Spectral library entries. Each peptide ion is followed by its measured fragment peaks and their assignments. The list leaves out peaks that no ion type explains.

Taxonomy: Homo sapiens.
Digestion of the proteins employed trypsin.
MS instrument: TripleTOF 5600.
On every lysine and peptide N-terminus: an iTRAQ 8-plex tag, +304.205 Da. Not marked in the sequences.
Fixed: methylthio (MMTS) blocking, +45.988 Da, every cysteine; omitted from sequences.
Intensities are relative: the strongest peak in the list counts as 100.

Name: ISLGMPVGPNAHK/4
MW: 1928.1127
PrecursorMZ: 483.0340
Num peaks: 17
104.0535 23 imm. M
110.0712 27 imm. H
169.1341 44 internal-PV-28
197.1285 12 internal-PV
305.2116 30 intact tag
390.2987 13 a1
418.2943 70 b1
451.3164 100 y1
487.3133 43 b2-18
505.3256 49 b2
588.3777 29 y2
600.3986 10 b3-18
618.4050 11 b3
675.4321 85 b4
806.4698 13 b5
927.5315 27 y6
1123.6587 31 y8
Est. probability: 99%

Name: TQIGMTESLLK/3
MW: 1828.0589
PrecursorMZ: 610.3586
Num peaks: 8
102.0550 7 imm. E
305.2143 14 intact tag
451.3147 100 y1
534.3197 20 b2
564.3986 42 y2
647.3917 16 b3
704.4254 21 b4
835.4741 17 b5
Est. probability: 99%

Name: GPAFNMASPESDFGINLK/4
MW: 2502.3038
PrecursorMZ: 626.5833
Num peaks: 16
199.1065 9 internal-PE-28
227.1023 25 internal-PE
262.1187 20 internal-FN
362.2332 45 b1
429.1635 41 internal-PESD
451.3171 100 y1
502.3247 19 a3
530.3175 66 b3
564.3997 28 y2
661.4293 15 y3-17
677.3953 33 b4
678.4388 33 y3
791.4329 79 b5
848.5573 10 y5
922.4631 26 b6
993.5217 16 b7
Est. probability: 99%